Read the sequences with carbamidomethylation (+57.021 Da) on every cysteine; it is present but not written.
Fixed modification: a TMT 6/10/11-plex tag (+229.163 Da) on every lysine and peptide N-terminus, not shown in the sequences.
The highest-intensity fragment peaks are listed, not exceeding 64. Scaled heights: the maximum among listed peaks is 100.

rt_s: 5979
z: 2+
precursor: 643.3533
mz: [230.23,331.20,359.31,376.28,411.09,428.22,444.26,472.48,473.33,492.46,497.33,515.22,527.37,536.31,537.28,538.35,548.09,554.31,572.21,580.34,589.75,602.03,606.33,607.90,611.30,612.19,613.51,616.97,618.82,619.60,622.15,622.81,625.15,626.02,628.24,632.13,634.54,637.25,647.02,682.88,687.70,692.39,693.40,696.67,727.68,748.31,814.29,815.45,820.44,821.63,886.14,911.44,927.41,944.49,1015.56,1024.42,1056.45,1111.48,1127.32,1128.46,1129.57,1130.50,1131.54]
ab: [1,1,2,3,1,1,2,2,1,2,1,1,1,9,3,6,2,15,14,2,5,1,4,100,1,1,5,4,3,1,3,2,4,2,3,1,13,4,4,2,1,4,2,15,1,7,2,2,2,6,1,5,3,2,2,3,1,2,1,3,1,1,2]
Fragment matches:
538.35,y4
927.41,y7
748.31,b4
911.44,b5
1024.42,b6
1111.48,b7
444.26,a2
634.54,p-H2O++
Putative IDs:
#1 ELFEYISR	90%
Calculated monoisotopic mass: 1284.6917 Da
Mass error: +0.3 ppm
Intensity explained: 14%
Bonds covered: 5 of 7
Protein match: Intraflagellar transport protein 46 homolog (Ift46, Q9DB07)
Neutral mass: 1284.692 Da

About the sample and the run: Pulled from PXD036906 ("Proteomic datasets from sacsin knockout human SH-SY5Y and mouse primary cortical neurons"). Material from Mus musculus was analysed. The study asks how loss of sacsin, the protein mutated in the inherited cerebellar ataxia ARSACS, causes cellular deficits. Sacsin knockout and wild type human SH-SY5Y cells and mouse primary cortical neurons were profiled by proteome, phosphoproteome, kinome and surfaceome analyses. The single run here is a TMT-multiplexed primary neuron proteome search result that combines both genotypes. The protease here was trypsin. Fragmentation by CID. MS2 resolution: low (0.5 m/z tolerance).